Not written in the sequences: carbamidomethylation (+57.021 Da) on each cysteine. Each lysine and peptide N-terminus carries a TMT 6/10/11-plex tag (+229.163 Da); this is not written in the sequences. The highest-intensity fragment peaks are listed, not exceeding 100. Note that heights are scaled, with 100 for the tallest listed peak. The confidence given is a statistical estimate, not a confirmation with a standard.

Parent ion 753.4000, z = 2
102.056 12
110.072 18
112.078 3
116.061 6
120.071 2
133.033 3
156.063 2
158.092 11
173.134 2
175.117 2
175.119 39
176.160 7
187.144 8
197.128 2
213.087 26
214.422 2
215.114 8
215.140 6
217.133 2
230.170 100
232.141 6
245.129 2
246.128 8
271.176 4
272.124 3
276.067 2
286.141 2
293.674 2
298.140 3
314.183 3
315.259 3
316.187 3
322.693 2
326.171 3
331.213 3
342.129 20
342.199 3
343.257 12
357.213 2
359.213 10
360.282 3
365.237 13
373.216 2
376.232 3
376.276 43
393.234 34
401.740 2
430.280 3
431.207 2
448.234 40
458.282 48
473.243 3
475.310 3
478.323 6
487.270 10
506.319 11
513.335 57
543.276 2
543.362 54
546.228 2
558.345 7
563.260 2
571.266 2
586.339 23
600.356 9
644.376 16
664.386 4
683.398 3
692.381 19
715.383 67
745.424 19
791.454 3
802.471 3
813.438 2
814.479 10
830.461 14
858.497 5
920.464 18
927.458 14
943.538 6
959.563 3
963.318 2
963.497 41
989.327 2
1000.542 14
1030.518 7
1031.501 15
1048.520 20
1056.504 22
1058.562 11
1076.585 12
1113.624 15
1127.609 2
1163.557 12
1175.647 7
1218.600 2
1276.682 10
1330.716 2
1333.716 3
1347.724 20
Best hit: LDQPFIDCIR
Estimated probability: 99%
Elemental formula: C64[13C]4H109N16[15N]O19S; Precursor error: -3.7 ppm; Explained intensity: 35%; Cleavages seen: 9 of 9; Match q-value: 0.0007; From protein: Prolyl endopeptidase-like (PREPL, Q4J6C6); Residues: 153-162; Species: Homo sapiens; Precursor neutral mass: 1504.785 Da
Assigned peaks:
- 175.119: y1
- 448.234: y3
- 563.260: y4
- 920.464: y7
- 1048.520: y8
- 1163.557: y9
- 343.257: b1
- 458.282: b2
- 586.339: b3
- 683.398: b4
- 830.461: b5
- 943.538: b6
- 1058.562: b7
- 1218.600: b8
- 158.092: y1-17
- 271.176: y2-17
- 431.207: y3-17
- 546.228: y4-17
- 1030.518: y8-18
- 1031.501: y8-17
- 813.438: b5-17
- 315.259: a1
- 430.280: a2
- 558.345: a3
- 802.471: a5
- 473.243: internal-PFID
- 230.170: tag ion

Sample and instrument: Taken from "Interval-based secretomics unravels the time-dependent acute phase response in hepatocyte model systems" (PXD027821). In terms of species, the sample is from Homo sapiens. Conditions of this sample: material: secretome (cell culture supernatant). The protease used was trypsin. Acquisition was done on Q Exactive.